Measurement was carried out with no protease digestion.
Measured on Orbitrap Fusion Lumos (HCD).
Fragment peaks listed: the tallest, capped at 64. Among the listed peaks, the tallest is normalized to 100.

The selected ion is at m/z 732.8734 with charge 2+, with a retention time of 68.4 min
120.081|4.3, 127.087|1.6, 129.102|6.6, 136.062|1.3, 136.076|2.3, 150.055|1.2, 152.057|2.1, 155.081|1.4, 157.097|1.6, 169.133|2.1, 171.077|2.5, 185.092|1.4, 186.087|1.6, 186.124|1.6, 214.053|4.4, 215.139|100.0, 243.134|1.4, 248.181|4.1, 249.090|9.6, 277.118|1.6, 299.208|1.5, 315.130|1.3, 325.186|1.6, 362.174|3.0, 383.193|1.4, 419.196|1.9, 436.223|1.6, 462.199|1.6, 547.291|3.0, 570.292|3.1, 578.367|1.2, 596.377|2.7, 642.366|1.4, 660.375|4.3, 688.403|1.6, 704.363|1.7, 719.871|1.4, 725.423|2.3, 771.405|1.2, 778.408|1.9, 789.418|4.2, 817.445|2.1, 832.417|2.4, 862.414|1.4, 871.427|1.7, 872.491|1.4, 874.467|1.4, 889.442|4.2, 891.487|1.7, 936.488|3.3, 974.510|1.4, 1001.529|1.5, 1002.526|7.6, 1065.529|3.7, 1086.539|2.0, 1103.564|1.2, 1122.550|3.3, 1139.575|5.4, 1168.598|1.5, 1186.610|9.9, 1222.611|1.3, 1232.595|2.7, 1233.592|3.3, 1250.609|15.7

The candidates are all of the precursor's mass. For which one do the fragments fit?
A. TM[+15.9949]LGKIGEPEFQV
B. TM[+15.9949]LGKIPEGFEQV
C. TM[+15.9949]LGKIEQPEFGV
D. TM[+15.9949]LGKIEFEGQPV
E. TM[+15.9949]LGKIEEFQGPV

It is D, TM[+15.9949]LGKIEFEGQPV.

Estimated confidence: almost certain, 99%
Fragment ions: [(120.08, "Imm-F"), (185.09, "b2-CH4SO"), (186.09, "int(GQ)"), (186.12, "int(GK)"), (215.14, "y2"), (243.13, "int(IE)"), (249.09, "b2"), (277.12, "int(EF)"), (299.21, "int(LGK)"), (315.13, "int(EGQ)"), (325.19, "y3-H2O"), (362.17, "b3"), (383.19, "y4-NH3"), (419.20, "b4"), (462.20, "int(FEGQ)"), (547.29, "b5"), (596.38, "b6-CH4SO"), (642.37, "b6-H2O"), (660.38, "b6"), (725.42, "b7-CH4SO"), (771.41, "b7-H2O"), (789.42, "b7"), (872.49, "b8-CH4SO"), (936.49, "b8"), (1001.53, "b9-CH4SO"), (1065.53, "b9"), (1086.54, "y10-NH3"), (1103.56, "y10"), (1122.55, "b10"), (1186.61, "b11-CH4SO"), (1222.61, "a11"), (1232.60, "b11-H2O"), (1233.59, "b11-NH3"), (1250.61, "b11")]